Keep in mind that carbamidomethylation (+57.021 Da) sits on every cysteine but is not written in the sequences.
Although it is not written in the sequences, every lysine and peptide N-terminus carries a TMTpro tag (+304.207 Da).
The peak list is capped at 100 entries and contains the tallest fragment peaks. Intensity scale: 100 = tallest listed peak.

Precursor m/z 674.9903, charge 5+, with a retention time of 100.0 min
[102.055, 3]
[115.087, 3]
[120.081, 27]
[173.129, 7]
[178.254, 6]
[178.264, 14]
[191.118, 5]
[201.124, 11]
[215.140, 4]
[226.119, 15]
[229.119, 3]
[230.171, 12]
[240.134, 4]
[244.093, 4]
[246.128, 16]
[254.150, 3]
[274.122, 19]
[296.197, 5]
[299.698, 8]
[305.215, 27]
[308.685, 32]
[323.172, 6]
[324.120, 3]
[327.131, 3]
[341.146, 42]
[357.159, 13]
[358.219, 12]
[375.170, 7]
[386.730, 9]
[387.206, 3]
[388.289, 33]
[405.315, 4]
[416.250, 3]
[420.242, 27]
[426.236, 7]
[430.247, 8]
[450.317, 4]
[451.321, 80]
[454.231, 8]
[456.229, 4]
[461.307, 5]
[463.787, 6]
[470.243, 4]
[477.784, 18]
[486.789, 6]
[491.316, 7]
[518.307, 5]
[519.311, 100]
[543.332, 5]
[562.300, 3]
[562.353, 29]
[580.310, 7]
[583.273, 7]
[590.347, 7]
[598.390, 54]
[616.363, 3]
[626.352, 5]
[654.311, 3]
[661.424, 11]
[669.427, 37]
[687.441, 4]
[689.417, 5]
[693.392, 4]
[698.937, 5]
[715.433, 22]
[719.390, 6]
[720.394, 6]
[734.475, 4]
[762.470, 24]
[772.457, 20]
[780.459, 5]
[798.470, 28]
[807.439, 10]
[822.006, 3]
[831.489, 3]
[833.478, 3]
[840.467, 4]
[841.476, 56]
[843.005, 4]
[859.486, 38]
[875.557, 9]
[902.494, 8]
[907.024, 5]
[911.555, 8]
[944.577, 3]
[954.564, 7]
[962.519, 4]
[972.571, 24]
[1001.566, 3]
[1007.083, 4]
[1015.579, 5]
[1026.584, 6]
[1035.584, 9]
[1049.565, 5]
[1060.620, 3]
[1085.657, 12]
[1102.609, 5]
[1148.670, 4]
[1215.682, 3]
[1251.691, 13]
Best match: DVPVGSIICITVEKPQDIEAFK, high
Modifications: only the fixed ones
Matched intensity: 71%
Cleavages seen: 17 of 21
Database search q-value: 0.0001
Residues the ladder does not order: C9-I10, T11-V12, E13-K14, P15-Q16
Peak assignments: 102.055 [immonium E], 120.081 [immonium F], 173.129 [int(SI-CO)], 201.124 [int(SI)], 215.140 [int(IT)], 226.119 [int(PQ)], 229.119 [int(VE)], 244.093 [int(QD)], 246.128 [int(IC-CO)], 254.150 [int(PVG)], 274.122 [int(IC)], 296.197 [int(VPV)], 299.698 [y2^2], 305.215 [whole tag], 341.146 [int(PQD)], 357.159 [int(CIT-H2O)], 375.170 [int(CIT)], 387.206 [int(IIC)], 420.242 [b1], 451.321 [y1], 454.231 [int(PQDI)], 491.316 [a2], 519.311 [b2], 562.353 [int(EK)], 583.273 [int(PQDIE)], 598.390 [y2], 616.363 [b3], 626.352 [y8^2], 654.311 [int(PQDIEA)], 661.424 [int(VEK)], 669.427 [y3], 687.441 [a4], 715.433 [b4], 762.470 [int(TVEK)], 772.457 [b5], 780.459 [y4-H2O], 798.470 [y4], 831.489 [a6], 841.476 [b6-H2O], 859.486 [b6], 907.024 [y10^2], 911.555 [y5], 944.577 [a7], 954.564 [b7-H2O], 972.571 [b7], 1007.083 [y12^2], 1026.584 [y6], 1060.620 [b14^2], 1085.657 [b8], 1251.691 [y8]

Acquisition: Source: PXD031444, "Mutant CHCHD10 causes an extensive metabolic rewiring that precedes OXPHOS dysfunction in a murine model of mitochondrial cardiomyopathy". The analysed material came from Mus musculus. Sample conditions: material: heart. Proteolytic enzyme: trypsin. Instrument: Orbitrap Fusion Lumos, HCD.